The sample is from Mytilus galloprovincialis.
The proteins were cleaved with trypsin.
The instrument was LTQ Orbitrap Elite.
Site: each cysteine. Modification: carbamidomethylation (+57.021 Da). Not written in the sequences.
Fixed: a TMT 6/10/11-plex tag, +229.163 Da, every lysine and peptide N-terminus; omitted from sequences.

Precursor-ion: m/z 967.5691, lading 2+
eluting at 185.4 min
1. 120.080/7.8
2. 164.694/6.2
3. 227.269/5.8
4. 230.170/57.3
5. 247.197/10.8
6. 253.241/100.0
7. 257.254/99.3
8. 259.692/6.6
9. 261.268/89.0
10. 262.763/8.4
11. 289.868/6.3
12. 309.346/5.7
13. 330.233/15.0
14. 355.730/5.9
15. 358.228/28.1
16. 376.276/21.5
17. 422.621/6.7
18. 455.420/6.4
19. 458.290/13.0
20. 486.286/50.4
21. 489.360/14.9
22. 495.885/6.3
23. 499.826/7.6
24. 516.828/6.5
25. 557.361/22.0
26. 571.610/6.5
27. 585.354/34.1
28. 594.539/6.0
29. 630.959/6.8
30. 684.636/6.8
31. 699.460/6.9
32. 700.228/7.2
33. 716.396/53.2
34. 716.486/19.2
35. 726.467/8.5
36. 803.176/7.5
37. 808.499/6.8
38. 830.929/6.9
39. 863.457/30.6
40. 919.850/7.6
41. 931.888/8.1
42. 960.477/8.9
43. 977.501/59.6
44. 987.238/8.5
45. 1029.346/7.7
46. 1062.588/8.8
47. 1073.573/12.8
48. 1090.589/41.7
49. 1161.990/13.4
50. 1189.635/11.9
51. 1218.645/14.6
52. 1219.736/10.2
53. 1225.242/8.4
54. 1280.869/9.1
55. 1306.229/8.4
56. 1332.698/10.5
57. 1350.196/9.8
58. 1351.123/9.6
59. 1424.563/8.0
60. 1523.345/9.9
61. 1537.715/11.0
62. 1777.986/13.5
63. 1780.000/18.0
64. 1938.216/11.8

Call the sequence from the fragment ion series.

Precursor m/z = 967.5691, charge = 2+, neutral mass = 1933.124 Da.

y series, read from the C-terminus, starting from water plus a proton (19.018):
y1 376.276: +357.258 = K(+229.16)
y2 489.360: +113.084 = L/I
y4 716.486: +227.126 = a mass that would fit A + R, or L/I + N, or Q + V
Beyond the last y ion, up to the whole peptide (MH+): 1217.64 = a gap, not read here

Reading the b ions from the N-terminus, with a proton (1.007) as the start:
b1 358.228: +357.221 = Q with the terminal +229.16
b2 486.286: +128.058 = Q
b3 585.354: +99.068 = V
b4 716.396: +131.042 = M
b5 863.457: +147.061 = F
b6 977.501: +114.044 = N
b7 1090.589: +113.088 = L/I
b8 1218.645: +128.056 = Q
b9 1332.698: +114.053 = N
What is left from the last b ion to MH+ less water: 583.42 = a gap, not read here

Joining the ladders at b 1332.698 and y 489.360: 113.08 = L/I

The matching peptide is QQVMFNLQNLIK; 1933.122 Da is its calculated mass. Note that the steps do not separate L from I.

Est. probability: 99%
Assigned peaks: 120.080 (immonium F), 230.170 (cleaved tag), 330.233 (a1), 358.228 (b1), 376.276 (y1), 458.290 (a2), 486.286 (b2), 489.360 (y2), 557.361 (a3), 585.354 (b3), 699.460 (y4-NH3), 716.396 (b4), 716.486 (y4), 863.457 (b5), 960.477 (b6-NH3), 977.501 (b6), 1062.588 (a7), 1073.573 (b7-NH3), 1090.589 (b7), 1218.645 (b8), 1332.698 (b9)